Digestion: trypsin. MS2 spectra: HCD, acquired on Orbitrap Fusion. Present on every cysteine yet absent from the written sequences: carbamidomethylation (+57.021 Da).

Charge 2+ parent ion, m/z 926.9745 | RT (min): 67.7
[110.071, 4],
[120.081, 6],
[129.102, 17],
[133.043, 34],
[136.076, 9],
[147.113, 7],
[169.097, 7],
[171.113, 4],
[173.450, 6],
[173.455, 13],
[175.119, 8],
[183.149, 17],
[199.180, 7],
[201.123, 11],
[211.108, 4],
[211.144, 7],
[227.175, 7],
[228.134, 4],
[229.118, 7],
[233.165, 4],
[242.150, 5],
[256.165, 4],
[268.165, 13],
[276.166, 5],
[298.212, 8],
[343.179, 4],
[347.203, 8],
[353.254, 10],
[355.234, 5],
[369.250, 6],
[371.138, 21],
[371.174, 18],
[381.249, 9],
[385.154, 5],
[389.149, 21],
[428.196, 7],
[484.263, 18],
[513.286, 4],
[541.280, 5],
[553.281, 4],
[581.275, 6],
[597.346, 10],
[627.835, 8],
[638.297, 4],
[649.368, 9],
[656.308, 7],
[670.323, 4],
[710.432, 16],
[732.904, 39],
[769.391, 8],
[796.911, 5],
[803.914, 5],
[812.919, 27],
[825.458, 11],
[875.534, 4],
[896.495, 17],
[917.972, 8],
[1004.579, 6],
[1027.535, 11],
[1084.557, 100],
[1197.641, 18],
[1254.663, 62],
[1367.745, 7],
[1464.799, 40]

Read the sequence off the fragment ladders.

The precursor's neutral mass is 1851.934 Da, given m/z 926.9745 and charge 2+.

The y series goes from the C-terminus, and its starting value is water plus a proton (19.018):
y1 175.119: +156.101 = R
y2 276.166: +101.047 = T
y3 347.203: +71.037 = A
y4 484.263: +137.060 = H
y5 597.346: +113.083 = L/I
y6 710.432: +113.086 = L/I
y7 825.458: +115.026 = D
y8 896.495: +71.037 = A
y9 1027.535: +131.040 = M
y10 1084.557: +57.022 = G
y11 1197.641: +113.084 = L/I
y12 1254.663: +57.022 = G
y13 1367.745: +113.082 = L/I
y14 1464.799: +97.054 = P
The gap from the last y ion to the whole peptide (MH+) is 388.14, which corresponds to a gap that this step does not resolve

For the b series, read from the N-terminus and start from a proton (1.007):
b2 229.118: +228.111 = perhaps D + L/I, or E + V, or M + P (order unknown)
b3 389.149: +160.031 = C(+57.02)
b? 656.308: +267.159 = a gap that this step does not resolve
b? 769.391: +113.083 = L/I

From these steps alone: [gap 228.111]CPLGLGMADLLHATR. Each L may be isoleucine.

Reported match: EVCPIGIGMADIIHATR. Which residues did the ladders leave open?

228.111: EV, 228.111 by calculation
Whole peptide: calculated 1851.934 Da, measured 1851.934.

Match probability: 0.99
Peak identities: 110.071: imm. H; 133.043: imm. C(cam); 171.113: int(IG); 175.119: y1; 183.149: int(PI-CO); 199.180: int(II-CO); 201.123: a2; 211.108: b2-H2O; 211.144: int(PI); 227.175: int(II); 228.134: int(GIG); 229.118: b2; 268.165: int(PIG); 276.166: y2; 347.203: y3; 371.138: b3-H2O; 371.174: int(CPI); 381.249: int(PIGI); 389.149: b3; 428.196: int(CPIG); 484.263: y4; 581.275: b5-H2O; 597.346: y5; 627.835: y12^2+; 638.297: b6-H2O; 656.308: b6; 710.432: y6; 732.904: y14^2+; 769.391: b7; 803.914: y15-H2O^2+; 812.919: y15^2+; 825.458: y7; 896.495: y8; 917.972: precursor-H2O^2+; 1027.535: y9; 1084.557: y10; 1197.641: y11; 1254.663: y12; 1367.745: y13; 1464.799: y14